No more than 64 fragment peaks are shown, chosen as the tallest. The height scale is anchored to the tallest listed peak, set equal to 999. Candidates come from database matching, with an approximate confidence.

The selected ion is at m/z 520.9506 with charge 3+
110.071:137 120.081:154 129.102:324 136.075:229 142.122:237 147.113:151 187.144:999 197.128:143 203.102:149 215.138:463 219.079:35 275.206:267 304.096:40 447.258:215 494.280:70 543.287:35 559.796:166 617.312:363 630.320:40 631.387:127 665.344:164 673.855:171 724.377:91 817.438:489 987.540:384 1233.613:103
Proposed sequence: ITLN[+0.9840]MGLGEAIGDKK
Estimated confidence: 0.99
Other contenders: none
Mods: deamidation on N4
Chemical formula: C67H117N17O23S
Intensity explained: 82%
Cleavages seen: 10 of 14
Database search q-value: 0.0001
Protein match: Large ribosomal subunit protein uL5 (rplE, Q88QM3)
Protein positions: 34-48
Species: Pseudomonas putida
Precursor neutral mass: 1559.830 Da
Fragment matches: 129.10 -> y1-H2O, 147.11 -> y1, 187.14 -> a2, 197.13 -> b2-H2O, 215.14 -> b2, 275.21 -> y2, 304.10 -> internal N[+0.9840]MG, 447.26 -> y4, 494.28 -> y10^2, 559.80 -> y11^2, 617.31 -> y12^2, 631.39 -> y6, 665.34 -> y13-NH3^2, 673.86 -> y13^2, 724.38 -> y14^2, 817.44 -> y8, 987.54 -> y10, 1233.61 -> y12

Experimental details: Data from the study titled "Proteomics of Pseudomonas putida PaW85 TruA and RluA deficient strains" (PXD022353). Derived from Pseudomonas putida KT2440. Conditions of this sample: strain: PaW85 (KT2440 isogenic); material: whole cells; genotype: rluA deletion; medium: M9 glucose + casamino acids; time: mid-log phase. The digestion used trypsin. The peptides were measured on LTQ Orbitrap XL.